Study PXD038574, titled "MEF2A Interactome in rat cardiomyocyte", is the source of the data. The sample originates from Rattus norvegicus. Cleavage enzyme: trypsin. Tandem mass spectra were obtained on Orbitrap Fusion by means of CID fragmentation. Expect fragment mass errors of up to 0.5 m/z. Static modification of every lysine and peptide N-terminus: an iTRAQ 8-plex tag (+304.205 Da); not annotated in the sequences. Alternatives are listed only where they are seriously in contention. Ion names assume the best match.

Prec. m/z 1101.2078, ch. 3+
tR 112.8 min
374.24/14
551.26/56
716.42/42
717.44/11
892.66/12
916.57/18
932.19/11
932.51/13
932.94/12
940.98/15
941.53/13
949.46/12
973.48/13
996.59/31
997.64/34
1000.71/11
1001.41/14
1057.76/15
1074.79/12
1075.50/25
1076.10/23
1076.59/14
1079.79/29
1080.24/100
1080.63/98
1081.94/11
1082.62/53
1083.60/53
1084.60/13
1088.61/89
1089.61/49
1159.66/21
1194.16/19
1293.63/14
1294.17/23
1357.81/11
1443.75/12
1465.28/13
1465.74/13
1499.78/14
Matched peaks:
374.24 → y4
716.42 → y8
1088.61 → y12
1357.81 → y15 +PGN[Deamidated]
916.57 → b6
1159.66 → b8 +NE
973.48 → b16++
1293.63 → b23++
892.66 → y19-H2O++
717.44 → y8 iso1
1089.61 → y12 iso1
Interpretation: LQAALDNEAGGRPAM[Oxidation]EPGN[Deamidated]GSLDLGGDAAGR [uncertain, 40%]